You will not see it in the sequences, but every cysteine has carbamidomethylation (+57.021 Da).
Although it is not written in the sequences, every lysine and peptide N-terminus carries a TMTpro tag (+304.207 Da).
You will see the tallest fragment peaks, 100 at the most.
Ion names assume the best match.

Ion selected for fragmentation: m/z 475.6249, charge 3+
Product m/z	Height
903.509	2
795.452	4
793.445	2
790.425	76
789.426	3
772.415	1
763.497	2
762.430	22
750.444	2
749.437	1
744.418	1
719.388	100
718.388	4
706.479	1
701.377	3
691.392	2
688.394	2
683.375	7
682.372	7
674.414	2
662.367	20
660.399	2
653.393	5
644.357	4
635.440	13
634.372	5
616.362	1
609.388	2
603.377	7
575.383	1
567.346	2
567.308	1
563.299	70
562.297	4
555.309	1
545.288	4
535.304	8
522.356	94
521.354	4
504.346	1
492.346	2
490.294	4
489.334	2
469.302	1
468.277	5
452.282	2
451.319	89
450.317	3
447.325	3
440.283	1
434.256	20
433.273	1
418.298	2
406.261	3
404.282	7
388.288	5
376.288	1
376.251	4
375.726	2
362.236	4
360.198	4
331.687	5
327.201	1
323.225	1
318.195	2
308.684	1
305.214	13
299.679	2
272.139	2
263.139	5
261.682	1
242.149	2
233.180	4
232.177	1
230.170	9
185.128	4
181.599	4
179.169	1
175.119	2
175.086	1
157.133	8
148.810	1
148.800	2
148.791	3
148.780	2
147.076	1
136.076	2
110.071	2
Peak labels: y1 +K 451.319, y2 +A 522.356, y2++ 261.682, y3 +L 635.440, y4 +A 706.479, y5 +G 763.497, b1 +E 434.256, b2 +E 563.299, b3 +V 662.367, b4 +G 719.388, b5 +A 790.425, b6 +L 903.509, y2-H2O 504.346, b2-H2O 545.288, b3-H2O 644.357, b4-H2O 701.377, b5-H2O 772.415, a1 406.261, a2 535.304, a3 634.372, a4 691.392, a5 762.430, int. AL-CO 157.133, int. AL 185.128, int. GAL 242.149, intact tag 305.214
Proposed peptide: EEVGALAK
Estimated probability: 99%
Mods: only the fixed ones
Molecular formula: C51[13C]14H111N11[15N]4O19
Intensity explained: 77%
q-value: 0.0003
Species: Mus musculus
Residues whose order the peaks leave open: none

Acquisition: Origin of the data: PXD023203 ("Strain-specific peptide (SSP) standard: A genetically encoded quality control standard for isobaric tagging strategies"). The biological source of the sample is Mus musculus. Digestion of the proteins employed trypsin. The instrument in this experiment was Orbitrap Eclipse; ions were fragmented by HCD.